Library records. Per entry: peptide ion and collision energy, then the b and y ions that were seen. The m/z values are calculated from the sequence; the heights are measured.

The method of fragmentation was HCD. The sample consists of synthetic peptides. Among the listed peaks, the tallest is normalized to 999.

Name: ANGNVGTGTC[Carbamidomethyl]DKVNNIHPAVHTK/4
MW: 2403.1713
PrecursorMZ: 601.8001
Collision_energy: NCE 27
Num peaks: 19
147.1128 94 y1
186.0873 200 b2
248.1605 50 y2
395.2219 64 y7 2+
456.2201 49 b5
565.8069 74 y10 2+
597.6371 74 y16 3+
631.3196 176 y17 3+
650.3268 999 y18 3+
652.3777 225 y6
683.3496 330 y19 3+
721.3639 76 y20 3+
740.3710 602 y21 3+
778.3854 65 y22 3+
789.4366 54 y7
808.3783 77 b16 2+
816.9174 89 y14 2+
895.9520 64 y16 2+
946.4758 60 y17 2+

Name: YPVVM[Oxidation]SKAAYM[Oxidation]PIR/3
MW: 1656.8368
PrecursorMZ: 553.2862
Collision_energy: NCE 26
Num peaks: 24
175.1190 74 y1
261.1234 248 b2
266.6492 32 y4 2+
348.1809 45 y5 2+
360.1918 93 b3
385.2558 144 y3
419.2180 23 y7 2+
446.7335 41 b8 2+
459.2602 24 b4
482.2520 38 b9 2+
526.7815 59 y9 2+
532.2912 560 y4
563.7837 24 b10 2+
600.2992 276 y10 2+
606.2956 36 b5
637.3014 38 b11 2+
649.8334 614 y11 2+
695.3545 98 y5
699.3676 999 y12 2+
747.8940 885 y13 2+
766.3916 74 y6
821.4226 31 b7
837.4287 134 y7
1052.5558 18 y9

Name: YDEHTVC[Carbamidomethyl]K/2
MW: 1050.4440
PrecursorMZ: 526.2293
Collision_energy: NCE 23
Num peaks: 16
147.1128 272 y1
279.0975 414 b2
307.1435 313 y2
322.6629 97 y5 2+
387.1842 999 y6 2+
406.2119 150 y3
408.1401 182 b3
444.6976 470 y7 2+
507.2596 499 y4
545.1990 242 b4
644.3185 485 y5
646.2467 139 b5
745.3151 215 b6
773.3610 480 y6
888.3880 305 y7
905.3458 328 b7

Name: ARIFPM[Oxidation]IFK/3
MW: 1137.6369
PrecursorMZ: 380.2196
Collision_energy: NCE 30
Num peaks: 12
147.1128 338 y1
228.1455 331 b2
244.6526 23 b4 2+
293.1790 94 b5 2+
294.1812 474 y2
326.1804 146 y5 2+
341.2296 361 b3
407.2653 153 y3
488.2980 999 b4
554.3007 80 y4
651.3535 128 y5
732.3862 38 b6

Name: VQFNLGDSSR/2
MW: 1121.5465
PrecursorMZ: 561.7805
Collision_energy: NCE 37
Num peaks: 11
175.1190 178 y1
228.1343 448 b2
262.1510 46 y2
349.1830 464 y3
375.2027 57 b3
464.2100 85 y4
521.2314 449 y5
634.3155 240 y6
748.3584 370 y7
895.4268 999 y8
1023.4854 34 y9

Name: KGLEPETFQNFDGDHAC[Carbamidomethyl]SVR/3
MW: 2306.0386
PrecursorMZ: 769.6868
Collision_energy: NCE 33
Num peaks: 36
175.1190 455 y1
186.1237 153 b2
274.1874 83 y2
299.2078 204 b3
361.2194 226 y3
365.1767 478 y6 2+
422.6902 95 y7 2+
428.2504 694 b4
451.2009 626 y8 2+
508.7144 200 y9 2+
515.7639 48 b9 2+
521.2501 599 y4
572.7853 39 b10 2+
582.2485 205 y10 2+
592.2872 771 y5
639.2700 214 y11 2+
646.3195 33 b11 2+
654.3457 226 b6
703.2993 105 y12 2+
729.3461 999 y6
755.3934 480 b7
776.8335 138 y13 2+
827.3574 243 y14 2+
844.3730 213 y7
858.3867 43 b15 2+
901.3945 897 y8
940.4050 818 y16 2+
1016.4214 892 y9
1017.4365 418 b18 2+
1030.5204 244 b9
1089.9791 74 y19 2+
1144.5634 251 b10
1163.4899 383 y10
1277.5327 334 y11
1405.5913 107 y12
1578.7070 40 b14